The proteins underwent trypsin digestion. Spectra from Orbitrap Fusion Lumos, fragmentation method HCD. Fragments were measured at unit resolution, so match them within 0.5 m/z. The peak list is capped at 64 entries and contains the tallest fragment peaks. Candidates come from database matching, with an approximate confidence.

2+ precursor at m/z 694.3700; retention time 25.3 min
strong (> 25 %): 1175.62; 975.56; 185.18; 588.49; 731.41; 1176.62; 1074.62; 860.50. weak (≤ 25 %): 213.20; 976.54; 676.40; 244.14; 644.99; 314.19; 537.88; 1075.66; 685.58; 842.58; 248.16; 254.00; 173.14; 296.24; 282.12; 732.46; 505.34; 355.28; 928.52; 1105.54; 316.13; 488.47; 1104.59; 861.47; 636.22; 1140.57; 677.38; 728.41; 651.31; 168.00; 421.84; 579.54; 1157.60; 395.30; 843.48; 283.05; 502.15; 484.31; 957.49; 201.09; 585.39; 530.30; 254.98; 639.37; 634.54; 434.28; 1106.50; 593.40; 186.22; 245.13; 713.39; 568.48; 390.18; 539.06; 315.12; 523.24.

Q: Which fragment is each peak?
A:
| m/z | ion |
|---|---|
| 248.16 | y2 |
| 505.34 | y4 |
| 731.41 | y6 |
| 860.50 | y7 |
| 975.56 | y8 |
| 488.47 | y8++ |
| 1074.62 | y9 |
| 537.88 | y9++ |
| 1175.62 | y10 |
| 588.49 | y10++ |
| 644.99 | y11++ |
| 213.20 | b2 |
| 314.19 | b3 |
| 1140.57 | b10 |
| 713.39 | y6-H2O |
| 957.49 | y8-H2O |
| 1157.60 | y10-H2O |
| 296.24 | b3-H2O |
| 395.30 | b4-H2O |
| 639.37 | b6-H2O |
| 185.18 | a2 |
| 685.58 | parent-H2O++ |
| 732.46 | y6 M+1 |
| 861.47 | y7 M+1 |
| 976.54 | y8 M+1 |
| 1075.66 | y9 M+1 |
| 1176.62 | y10 M+1 |

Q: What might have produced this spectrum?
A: VITVDEPEKETK - 99%